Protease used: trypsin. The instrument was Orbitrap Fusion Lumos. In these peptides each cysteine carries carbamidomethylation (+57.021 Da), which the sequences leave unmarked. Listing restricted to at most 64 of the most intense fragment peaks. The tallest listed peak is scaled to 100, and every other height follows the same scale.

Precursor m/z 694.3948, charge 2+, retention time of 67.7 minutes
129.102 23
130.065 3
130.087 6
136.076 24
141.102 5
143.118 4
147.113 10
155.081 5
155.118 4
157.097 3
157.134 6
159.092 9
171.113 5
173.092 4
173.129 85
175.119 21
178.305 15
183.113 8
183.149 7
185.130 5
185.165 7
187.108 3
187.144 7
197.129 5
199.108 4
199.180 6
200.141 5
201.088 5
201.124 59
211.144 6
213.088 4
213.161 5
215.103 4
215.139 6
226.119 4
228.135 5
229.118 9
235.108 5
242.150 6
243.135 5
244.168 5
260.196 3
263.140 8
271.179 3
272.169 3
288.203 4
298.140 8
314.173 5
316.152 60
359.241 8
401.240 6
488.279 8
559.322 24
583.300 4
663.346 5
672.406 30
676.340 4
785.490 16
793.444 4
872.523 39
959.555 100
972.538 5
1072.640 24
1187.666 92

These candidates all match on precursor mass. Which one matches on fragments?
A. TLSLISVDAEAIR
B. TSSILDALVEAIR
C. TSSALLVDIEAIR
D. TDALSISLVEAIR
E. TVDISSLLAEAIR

E

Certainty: 0.99
Peak assignments: 157.134 is int. LA-CO; 173.092 is int. AE-CO; 173.129 is a2+; 175.119 is y1+; 183.113 is b2-H2O+; 185.130 is int. LA; 187.108 is int. VD-CO; 201.088 is int. AE; 201.124 is b2+; 215.103 is int. VD; 229.118 is int. DI; 271.179 is y2-NH3+; 288.203 is y2+; 298.140 is b3-H2O+; 314.173 is int. LAE; 316.152 is b3+; 359.241 is y3+; 401.240 is int. ISSL; 559.322 is y5+; 672.406 is y6+; 785.490 is y7+; 872.523 is y8+; 959.555 is y9+; 1072.640 is y10+; 1187.666 is y11+